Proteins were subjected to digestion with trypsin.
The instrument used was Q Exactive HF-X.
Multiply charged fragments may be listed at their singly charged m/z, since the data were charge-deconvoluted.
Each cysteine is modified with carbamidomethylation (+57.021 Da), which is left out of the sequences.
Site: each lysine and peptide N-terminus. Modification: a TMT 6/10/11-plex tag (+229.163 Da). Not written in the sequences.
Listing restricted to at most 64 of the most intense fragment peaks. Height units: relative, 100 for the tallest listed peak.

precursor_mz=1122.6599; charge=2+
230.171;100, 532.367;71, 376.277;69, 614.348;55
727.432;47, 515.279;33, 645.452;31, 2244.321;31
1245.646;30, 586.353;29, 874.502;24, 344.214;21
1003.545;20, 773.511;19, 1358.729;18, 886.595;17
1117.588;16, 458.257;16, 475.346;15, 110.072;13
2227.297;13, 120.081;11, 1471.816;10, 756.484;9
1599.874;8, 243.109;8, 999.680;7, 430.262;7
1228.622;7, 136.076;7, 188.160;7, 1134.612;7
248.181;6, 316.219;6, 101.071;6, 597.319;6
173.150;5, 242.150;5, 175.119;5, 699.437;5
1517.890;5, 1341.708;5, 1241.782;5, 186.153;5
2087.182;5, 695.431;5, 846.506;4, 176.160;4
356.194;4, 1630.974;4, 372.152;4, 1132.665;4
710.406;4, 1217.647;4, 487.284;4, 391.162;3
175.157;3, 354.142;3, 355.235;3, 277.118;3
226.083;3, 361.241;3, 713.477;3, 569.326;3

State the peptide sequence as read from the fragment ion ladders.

From precursor m/z 1122.6599 and charge 2+, the neutral mass comes to 2243.305 Da.

The y ladder begins at 19.018 (water plus a proton) and is read from the C-terminus:
y1 376.277: +357.259 = K(+229.16)
y2 475.346: +99.069 = V
y3 532.367: +57.021 = G
y4 645.452: +113.085 = L/I
y5 773.511: +128.059 = Q
y6 886.595: +113.084 = L/I
y7 999.680: +113.085 = L/I
y9 1241.782: +242.102 = maybe N + Q; order not shown
y11 1517.890: +276.108 = maybe E + F; order not shown
y12 1630.974: +113.084 = L/I
MH+ exceeds the last y ion by 613.34, corresponding to a gap of unknown composition

Reading the b ions from the N-terminus, with a proton (1.007) as the start:
b1 344.214: +343.207 = N with the terminal +229.16
b2 458.257: +114.043 = N
b3 515.279: +57.022 = G
b4 614.348: +99.069 = V
b5 727.432: +113.084 = L/I
b6 874.502: +147.070 = F
b7 1003.545: +129.043 = E
b8 1117.588: +114.043 = N
b9 1245.646: +128.058 = Q
b10 1358.729: +113.083 = L/I
b11 1471.816: +113.087 = L/I
b12 1599.874: +128.058 = Q

matched_peptide = NNGVLFENQLLQIGVK; calculated_mass = 2243.304 Da. These steps cannot tell L from I.

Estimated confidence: almost certain, 99%
Ions assigned: 101.071 [imm. Q]; 120.081 [imm. F]; 230.171 [intact tag]; 242.150 [internal QL]; 243.109 [internal NQ]; 277.118 [internal FE]; 316.219 [a1]; 344.214 [b1]; 354.142 [internal ENQ-H2O]; 355.235 [internal QLL]; 356.194 [internal NQL]; 372.152 [internal ENQ]; 376.277 [y1]; 391.162 [internal FEN]; 430.262 [a2]; 458.257 [b2]; 475.346 [y2]; 487.284 [a3]; 515.279 [b3]; 532.367 [y3]; 586.353 [a4]; 597.319 [b4-NH3]; 614.348 [b4]; 645.452 [y4]; 699.437 [a5]; 710.406 [b5-NH3]; 727.432 [b5]; 756.484 [y5-NH3]; 773.511 [y5]; 846.506 [a6]; 874.502 [b6]; 886.595 [y6]; 999.680 [y7]; 1003.545 [b7]; 1117.588 [b8]; 1217.647 [a9]; 1228.622 [b9-NH3]; 1241.782 [y9]; 1245.646 [b9]; 1341.708 [b10-NH3]; 1358.729 [b10]; 1471.816 [b11]; 1517.890 [y11]; 1599.874 [b12]; 1630.974 [y12]; 2244.321 [parent]